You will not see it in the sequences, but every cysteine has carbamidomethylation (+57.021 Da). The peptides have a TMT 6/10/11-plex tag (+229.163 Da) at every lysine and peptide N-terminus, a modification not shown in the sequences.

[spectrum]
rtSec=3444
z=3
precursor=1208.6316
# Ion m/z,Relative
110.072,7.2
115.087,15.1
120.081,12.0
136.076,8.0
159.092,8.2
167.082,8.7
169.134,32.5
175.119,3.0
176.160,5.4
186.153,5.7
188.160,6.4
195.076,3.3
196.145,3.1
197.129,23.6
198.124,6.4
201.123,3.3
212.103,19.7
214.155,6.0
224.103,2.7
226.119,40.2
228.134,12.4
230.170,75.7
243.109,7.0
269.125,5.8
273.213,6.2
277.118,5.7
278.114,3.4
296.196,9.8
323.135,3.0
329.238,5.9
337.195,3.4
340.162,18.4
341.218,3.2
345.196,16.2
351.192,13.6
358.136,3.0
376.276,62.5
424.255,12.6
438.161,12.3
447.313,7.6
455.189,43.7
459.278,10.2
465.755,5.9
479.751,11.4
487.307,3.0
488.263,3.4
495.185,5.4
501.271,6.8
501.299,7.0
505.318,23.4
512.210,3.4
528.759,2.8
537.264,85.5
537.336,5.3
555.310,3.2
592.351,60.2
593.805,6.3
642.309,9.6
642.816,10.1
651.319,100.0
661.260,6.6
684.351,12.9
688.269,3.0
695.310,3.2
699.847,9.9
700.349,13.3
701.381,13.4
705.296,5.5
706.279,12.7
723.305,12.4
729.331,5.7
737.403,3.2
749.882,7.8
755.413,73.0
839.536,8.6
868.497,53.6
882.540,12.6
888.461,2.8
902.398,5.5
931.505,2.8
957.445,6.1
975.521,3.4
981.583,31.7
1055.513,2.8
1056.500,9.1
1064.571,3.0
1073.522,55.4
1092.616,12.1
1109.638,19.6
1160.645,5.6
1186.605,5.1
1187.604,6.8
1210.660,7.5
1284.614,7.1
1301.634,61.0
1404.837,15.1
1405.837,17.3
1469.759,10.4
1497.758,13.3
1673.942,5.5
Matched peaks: 376.276 (y_1) | 505.318 (y_2) | 592.351 (y_3) | 755.413 (y_4) | 868.497 (y_5) | 981.583 (y_6) | 1109.638 (y_7) | 1404.837 (y_10) | 345.196 (b_1) | 501.299 (b_2) | 701.381 (b_4) | 351.192 (b_4++) | 479.751 (b_6++) | 1073.522 (b_7) | 537.264 (b_7++) | 1186.605 (b_8) | 593.805 (b_8++) | 1301.634 (b_9) | 651.319 (b_9++) | 699.847 (b_10++) | 1497.758 (b_11) | 487.307 (y_2-H2O) | 737.403 (y_4-H2O) | 1092.616 (y_7-NH3) | 555.310 (b_3-NH3) | 684.351 (b_4-NH3) | 1055.513 (b_7-H2O) | 1056.500 (b_7-NH3) | 1284.614 (b_9-NH3) | 642.309 (b_9-H2O++) | 1469.759 (a_11) | 169.134 (internal PV-CO) | 197.129 (internal PV) | 198.124 (internal PQ-CO) | 212.103 (internal PN) | 226.119 (internal PQ) | 228.134 (internal VQ) | 243.109 (internal QN) | 269.125 (internal GPN) | 296.196 (internal PVV) | 340.162 (internal PQN) | 341.218 (internal VQI) | 358.136 (internal QND) | 424.255 (internal PVVQ) | 455.189 (internal PQND) | 512.210 (internal PQNDG) | 537.336 (internal PVVQI) | 136.076 (imm. Y) | 159.092 (imm. W) | 230.170 (cleaved tag) | 642.816 (b_9-H2O++ isotope) | 700.349 (b_10++ isotope) | 1187.604 (b_8 isotope) | 1405.837 (y_10 isotope)
Shortlist:
1. DRAEWADIDPVPQNDGPNPVVQIIYSEK	firm
Modified residues: only the fixed ones
Elemental formula: C156[13C]8H253N39[15N]2O51
Monoisotopic mass: 3622.8673 Da
Precursor mass error: +1.6 ppm
Share of listed intensity explained: 81%
Source protein: Protein farnesyltransferase/geranylgeranyltransferase type-1 subunit alpha (Fnta, Q61239)
Position in protein: 68-95
Species: Mus musculus
Measured neutral mass: 3622.873 Da
Residues whose order the peaks leave open: A3-E4, W5-A6, P12-N18, P19-V21

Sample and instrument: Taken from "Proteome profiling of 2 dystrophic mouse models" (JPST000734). Biological source: Mus musculus. The sample: strain: C57BL/6 background; material: tibialis anterior muscle; health: mixed: healthy and Duchenne muscular dystrophy models; multiplexed genotypes: wild type, mdx, mdx52 (3 mice each); fraction: IEF fraction 13. Enzyme: trypsin. Instrument: Q Exactive; fragmentation: HCD.